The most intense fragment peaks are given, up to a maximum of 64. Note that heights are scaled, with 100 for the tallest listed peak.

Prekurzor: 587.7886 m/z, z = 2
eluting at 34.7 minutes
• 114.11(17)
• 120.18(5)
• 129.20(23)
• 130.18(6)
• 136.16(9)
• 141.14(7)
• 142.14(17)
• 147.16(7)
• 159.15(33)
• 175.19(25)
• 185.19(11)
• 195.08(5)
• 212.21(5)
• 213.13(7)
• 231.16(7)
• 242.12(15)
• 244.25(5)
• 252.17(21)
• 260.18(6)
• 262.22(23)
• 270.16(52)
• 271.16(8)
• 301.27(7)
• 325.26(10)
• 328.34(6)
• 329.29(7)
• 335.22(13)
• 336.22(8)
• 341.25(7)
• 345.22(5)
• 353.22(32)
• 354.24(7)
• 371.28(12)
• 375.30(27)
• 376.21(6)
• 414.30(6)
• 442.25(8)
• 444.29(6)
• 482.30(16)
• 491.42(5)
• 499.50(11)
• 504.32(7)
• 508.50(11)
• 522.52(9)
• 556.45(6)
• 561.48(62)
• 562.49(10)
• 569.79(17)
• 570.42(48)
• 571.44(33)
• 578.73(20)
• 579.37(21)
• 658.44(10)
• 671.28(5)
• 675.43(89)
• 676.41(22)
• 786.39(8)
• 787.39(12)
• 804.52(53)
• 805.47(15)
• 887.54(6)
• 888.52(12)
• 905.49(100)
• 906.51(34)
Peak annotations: 905.49 (y(8)+), 675.43 (y(6)+), 561.48 (y(5)+), 804.52 (y(7)+), 270.16 (b(2)+), 906.51 (y(8)+ isotope), 353.22 (b(3)-H2O+), 375.30 (y(3)+), 175.19 (y(1)+), 262.22 (y(2)+), 676.41 (y(6)+ isotope), 252.17 (b(2)-H2O+), 578.73 (prec-H2O++), 114.11 (a(1)+), 142.14 (b(1)+), 482.30 (b(4)-H2O+), 805.47 (y(7)+ isotope), 242.12 (a(2)+), 787.39 (y(7)-NH3+), 371.28 (b(3)+), 888.52 (y(8)-NH3+), 508.50 (y(9)-H2O++), 562.49 (y(5)+ isotope), 786.39 (y(7)-H2O+), 504.32 (y(4)+), 887.54 (y(8)-H2O+), 376.21 (y(3)+ isotope), 444.29 (y(8)-H2O++), 671.28 (b(6)+), 244.25 (y(2)-H2O+)
Proposed peptide: (+27.99)-LQTENGELSR
Reliability: very likely
Competing matches: none
Calculated monoisotopic mass: 1173.5626 Da
Mass error: +0.1 ppm
Share of listed intensity explained: 66%
Cleavages seen: 9 of 9
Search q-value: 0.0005
Protein match: Myosin-7 (MYH7, P12883)

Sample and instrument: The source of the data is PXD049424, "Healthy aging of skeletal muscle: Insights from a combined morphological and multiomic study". Sample species: Homo sapiens. Sample conditions: material: skeletal muscle biopsy; clinical group: healthy (no neuromuscular disorder); extract: whole tissue protein lysate, tryptic digest. The proteins underwent trypsin digestion. The measurements used Orbitrap Fusion Lumos as the mass spectrometer and HCD for fragmentation. Fragment masses are of low resolution, good to about 0.5 m/z.